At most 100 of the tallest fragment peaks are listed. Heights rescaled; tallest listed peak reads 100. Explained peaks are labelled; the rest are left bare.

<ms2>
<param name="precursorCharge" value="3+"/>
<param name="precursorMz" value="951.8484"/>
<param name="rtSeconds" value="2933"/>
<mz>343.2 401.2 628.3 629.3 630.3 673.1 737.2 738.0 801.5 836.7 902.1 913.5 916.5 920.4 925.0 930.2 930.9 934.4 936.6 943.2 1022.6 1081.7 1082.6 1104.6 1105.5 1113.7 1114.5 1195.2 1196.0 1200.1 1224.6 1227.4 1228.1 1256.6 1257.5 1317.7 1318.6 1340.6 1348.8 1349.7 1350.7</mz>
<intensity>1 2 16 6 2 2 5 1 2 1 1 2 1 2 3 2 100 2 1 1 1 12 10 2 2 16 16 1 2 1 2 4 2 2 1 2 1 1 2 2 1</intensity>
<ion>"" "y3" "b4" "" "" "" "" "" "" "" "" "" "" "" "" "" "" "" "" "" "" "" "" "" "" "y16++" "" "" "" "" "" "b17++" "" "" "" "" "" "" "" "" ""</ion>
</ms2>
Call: [TMT6plex]-IIGDPYK[TMT6plex]VQQAC[Carbamidomethyl]EM[Oxidation]VMDILR
Assignment confidence: 80%
Also possible: [TMT6plex]-IIGDPYK[TMT6plex]VQQAC[Carbamidomethyl]EMVM[Oxidation]DILR (20%)
Same sequence; the site is what is uncertain.
Protein match: Far upstream element-binding protein 2 (KHSRP, Q92945)
Observed mass: 2852.523 Da

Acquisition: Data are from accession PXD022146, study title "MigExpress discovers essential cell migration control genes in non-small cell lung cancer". Sample source (organism): Homo sapiens. Sample details: material: cultured cells (cell lysate); medium: RPMI with 10% FBS. Enzyme used for proteolysis: trypsin. Data were collected with CID fragmentation on Orbitrap Fusion Lumos. Fragment masses are of low resolution, good to about 0.5 m/z.